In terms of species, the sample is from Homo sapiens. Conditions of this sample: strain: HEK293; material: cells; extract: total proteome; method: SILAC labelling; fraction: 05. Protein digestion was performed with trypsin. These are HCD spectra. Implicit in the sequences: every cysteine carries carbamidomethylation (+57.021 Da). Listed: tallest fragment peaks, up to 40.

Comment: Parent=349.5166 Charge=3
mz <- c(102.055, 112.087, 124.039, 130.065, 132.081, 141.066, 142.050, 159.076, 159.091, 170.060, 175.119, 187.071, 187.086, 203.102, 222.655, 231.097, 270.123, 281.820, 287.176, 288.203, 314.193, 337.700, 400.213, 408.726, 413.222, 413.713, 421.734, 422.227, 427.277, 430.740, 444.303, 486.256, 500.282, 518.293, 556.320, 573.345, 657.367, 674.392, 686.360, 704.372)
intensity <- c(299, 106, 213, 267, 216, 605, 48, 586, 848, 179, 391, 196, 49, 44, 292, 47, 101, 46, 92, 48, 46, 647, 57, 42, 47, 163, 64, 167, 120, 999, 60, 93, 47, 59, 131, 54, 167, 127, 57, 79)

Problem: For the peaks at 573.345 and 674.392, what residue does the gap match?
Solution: They sit 101.047 apart, and that matches threonine (T) (residue mass 101.048).

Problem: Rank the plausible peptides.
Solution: GEWTELRR [0.99]

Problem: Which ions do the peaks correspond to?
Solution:
mz,ion
175.119,y(1)
444.303,y(3)
222.655,y(3)++
573.345,y(4)
287.176,y(4)++
674.392,y(5)
337.700,y(5)++
430.740,y(6)++
187.071,b(2)
314.193,y(2)-NH3
427.277,y(3)-NH3
556.320,y(4)-NH3
657.367,y(5)-NH3
421.734,y(6)-H2O++
422.227,y(6)-NH3++
486.256,y(7)-H2O++
159.076,a(2)
203.102,internal TE-CO
231.097,internal TE
500.282,internal TELR
102.055,Imm-E
112.087,Imm-R-NH3
159.091,Imm-W

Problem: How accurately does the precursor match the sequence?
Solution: Computed m/z 349.5174, giving -2.4 ppm error.

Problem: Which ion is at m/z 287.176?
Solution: It is y(4)++ at m/z 287.176: the last 4 residues (ELRR), charge 2+.

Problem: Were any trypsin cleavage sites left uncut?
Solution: missed=1; after R7.